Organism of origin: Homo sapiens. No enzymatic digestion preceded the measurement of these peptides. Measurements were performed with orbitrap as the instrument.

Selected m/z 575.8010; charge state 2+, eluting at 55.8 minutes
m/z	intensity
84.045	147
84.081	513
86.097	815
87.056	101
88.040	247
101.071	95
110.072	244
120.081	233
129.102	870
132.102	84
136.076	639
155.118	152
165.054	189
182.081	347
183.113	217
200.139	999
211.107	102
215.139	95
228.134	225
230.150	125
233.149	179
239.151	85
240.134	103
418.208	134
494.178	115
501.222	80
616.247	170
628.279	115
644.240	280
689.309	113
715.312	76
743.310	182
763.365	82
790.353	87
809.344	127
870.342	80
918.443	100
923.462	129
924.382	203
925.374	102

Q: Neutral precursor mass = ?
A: M = (m/z − 1.00728) × 2 = 1149.587 Da.

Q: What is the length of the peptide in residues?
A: 9 amino acid residues.

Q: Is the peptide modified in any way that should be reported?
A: Nope.

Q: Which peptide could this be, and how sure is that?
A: KQMWDTKTL
Certainty: near certain
Next best: none found

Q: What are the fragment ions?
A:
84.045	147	Imm-Q-NH3
84.081	513	Imm-K-NH3
86.097	815	Imm-L/I
87.056	101	none
88.040	247	Imm-D
101.071	95	Imm-Q
110.072	244	none
120.081	233	none
129.102	870	none
132.102	84	y1
136.076	639	none
155.118	152	none
165.054	189	none
182.081	347	none
183.113	217	none
200.139	999	none
211.107	102	none
215.139	95	y2-H2O
228.134	225	none
230.150	125	none
233.149	179	y2
239.151	85	b2-H2O
240.134	103	b2-NH3
418.208	134	none
494.178	115	none
501.222	80	none
616.247	170	none
628.279	115	none
644.240	280	none
689.309	113	b5
715.312	76	none
743.310	182	none
763.365	82	none
790.353	87	b6
809.344	127	none
870.342	80	none
918.443	100	b7
923.462	129	none
924.382	203	none
925.374	102	none

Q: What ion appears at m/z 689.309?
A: Ion b5 is the peak at m/z 689.309: the first 5 residues (KQMWD), charge 1+.

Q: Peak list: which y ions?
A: y1 and y2.